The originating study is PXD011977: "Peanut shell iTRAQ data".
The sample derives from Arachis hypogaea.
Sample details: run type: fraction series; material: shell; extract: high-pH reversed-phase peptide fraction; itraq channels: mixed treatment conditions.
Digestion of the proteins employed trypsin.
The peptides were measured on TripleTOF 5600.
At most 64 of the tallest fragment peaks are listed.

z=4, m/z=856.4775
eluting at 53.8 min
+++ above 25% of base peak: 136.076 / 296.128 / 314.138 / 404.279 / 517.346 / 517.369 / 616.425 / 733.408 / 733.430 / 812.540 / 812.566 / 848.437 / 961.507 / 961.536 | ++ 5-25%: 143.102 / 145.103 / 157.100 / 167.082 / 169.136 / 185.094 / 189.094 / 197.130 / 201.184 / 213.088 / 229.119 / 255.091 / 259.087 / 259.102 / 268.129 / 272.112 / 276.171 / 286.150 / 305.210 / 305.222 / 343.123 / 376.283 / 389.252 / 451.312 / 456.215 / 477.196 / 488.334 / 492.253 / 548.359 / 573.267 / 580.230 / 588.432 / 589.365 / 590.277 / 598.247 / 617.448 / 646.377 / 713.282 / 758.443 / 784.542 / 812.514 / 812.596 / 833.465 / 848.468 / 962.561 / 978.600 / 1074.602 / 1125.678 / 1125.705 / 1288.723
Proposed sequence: (itraq8)-VLVPVPSEYLAFDPNTGSGTIIDSGTVITR [0.90]
Mods: an iTRAQ 8-plex tag on the N-terminus
Molecular formula: C147[13C]7H248N37[15N]O49
Calculated mass: 3421.8288 Da
Error: +15.2 ppm
Bond coverage: 14 of 29
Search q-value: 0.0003
Neutral mass: 3421.881 Da
Order taken from the database: P4-V5, P6-E8, L10-T20, T26-V27, T29-R30
Peak identities:
y2 +TR 276.171
y3 +I 389.252
y5 +TV 589.365
y6 +G 646.377
y7 +S 733.430
y8 +D 848.437
y9 +I 961.536
y10 +I 1074.602
b1 +(itraq8)-V 404.279
b2 +L 517.369
b3 +V 616.425
b5 +PV 812.566
b8 +PSE 1125.678
b9 +Y 1288.723
a1 376.283
a3 588.432
int. VP 197.130
int. DP 213.088
int. ID 229.119
int. PSEY 477.196
int. PSEYL 590.277
imm. Y 136.076
tag ion 305.210